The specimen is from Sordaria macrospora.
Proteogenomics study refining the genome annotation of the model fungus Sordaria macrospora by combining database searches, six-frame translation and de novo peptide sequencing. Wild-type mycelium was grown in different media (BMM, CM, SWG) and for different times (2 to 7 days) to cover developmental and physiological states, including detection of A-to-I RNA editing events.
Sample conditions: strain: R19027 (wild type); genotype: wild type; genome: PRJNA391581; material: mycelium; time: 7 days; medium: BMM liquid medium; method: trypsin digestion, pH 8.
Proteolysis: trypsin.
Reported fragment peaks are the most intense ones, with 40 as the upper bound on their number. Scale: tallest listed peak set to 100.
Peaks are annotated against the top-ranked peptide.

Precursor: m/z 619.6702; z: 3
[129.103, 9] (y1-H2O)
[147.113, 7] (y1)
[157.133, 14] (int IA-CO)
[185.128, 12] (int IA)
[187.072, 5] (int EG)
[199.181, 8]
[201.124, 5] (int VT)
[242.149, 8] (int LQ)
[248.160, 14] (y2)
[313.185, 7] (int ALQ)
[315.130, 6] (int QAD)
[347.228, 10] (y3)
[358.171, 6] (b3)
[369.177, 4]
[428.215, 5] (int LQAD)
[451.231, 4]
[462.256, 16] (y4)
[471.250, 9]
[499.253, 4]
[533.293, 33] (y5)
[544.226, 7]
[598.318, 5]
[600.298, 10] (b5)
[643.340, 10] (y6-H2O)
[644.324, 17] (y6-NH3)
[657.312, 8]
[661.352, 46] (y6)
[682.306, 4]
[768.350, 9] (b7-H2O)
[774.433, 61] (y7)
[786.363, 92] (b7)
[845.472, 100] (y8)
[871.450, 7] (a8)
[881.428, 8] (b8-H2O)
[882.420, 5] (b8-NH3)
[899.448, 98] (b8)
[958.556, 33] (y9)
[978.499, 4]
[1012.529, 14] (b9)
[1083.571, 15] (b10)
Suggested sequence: NKDIEGEIIALQADVTK
Assignment confidence: 99%
Modified residues: none | Monoisotopic mass: 1855.9891 Da | Precursor mass error: -0.2 ppm | Cleavages seen: 12 of 16 | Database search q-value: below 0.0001 | Taxon: Sordaria macrospora | Observed mass: 1855.989 Da | Residues the ladder does not order: N1-D3, I4-E5, G6-E7